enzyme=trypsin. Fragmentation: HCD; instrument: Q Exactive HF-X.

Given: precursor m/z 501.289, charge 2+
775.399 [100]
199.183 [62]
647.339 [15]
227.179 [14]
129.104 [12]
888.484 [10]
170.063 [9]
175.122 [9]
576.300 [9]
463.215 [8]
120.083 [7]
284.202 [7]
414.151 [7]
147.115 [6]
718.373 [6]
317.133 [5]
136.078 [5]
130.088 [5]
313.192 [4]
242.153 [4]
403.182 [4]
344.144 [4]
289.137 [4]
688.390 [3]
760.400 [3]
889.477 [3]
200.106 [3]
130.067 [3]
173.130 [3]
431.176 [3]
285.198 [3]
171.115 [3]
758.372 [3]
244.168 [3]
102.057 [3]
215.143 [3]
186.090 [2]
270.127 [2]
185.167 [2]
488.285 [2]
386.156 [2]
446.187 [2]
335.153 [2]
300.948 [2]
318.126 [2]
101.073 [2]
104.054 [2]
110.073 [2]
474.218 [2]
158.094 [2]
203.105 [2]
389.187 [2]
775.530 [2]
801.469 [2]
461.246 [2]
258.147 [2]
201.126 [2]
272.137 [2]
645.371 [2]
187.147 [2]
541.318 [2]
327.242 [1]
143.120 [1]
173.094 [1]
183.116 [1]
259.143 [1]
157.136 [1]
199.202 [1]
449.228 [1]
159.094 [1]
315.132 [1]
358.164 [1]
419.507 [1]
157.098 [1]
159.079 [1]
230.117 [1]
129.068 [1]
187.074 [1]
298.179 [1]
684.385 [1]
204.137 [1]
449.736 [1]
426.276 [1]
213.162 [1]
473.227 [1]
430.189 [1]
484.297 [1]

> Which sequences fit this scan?
IIGAAIQC[+57.0215]R
ID confidence: 99%

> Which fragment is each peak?
775.40 y7, 199.18 a2, 647.34 y5, 227.18 b2, 888.48 y8, 175.12 y1, 576.30 y4, 463.22 y3, 284.20 b3, 718.37 y6, 313.19 internal AIQ, 242.15 internal IQ, 200.11 internal GAA, 171.12 internal IG, 758.37 y7-NH3, 446.19 y3-NH3, 335.15 y2, 318.13 y2-NH3, 101.07 imm. Q, 158.09 y1-NH3, 143.12 internal IG-CO, 129.07 internal GA, 426.28 b5, 473.23 internal AIQC[+57.0215]

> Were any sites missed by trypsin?
It has none.

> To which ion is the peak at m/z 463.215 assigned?
m/z 463.215 represents y3, namely the last 3 residues (QCR), charge 1+.

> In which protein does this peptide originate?
Pyruvate carboxylase (MX635_04690, A0AAW8RC07, Carnobacterium divergens), residues 334 to 342; number of other genes with the same peptide: 1.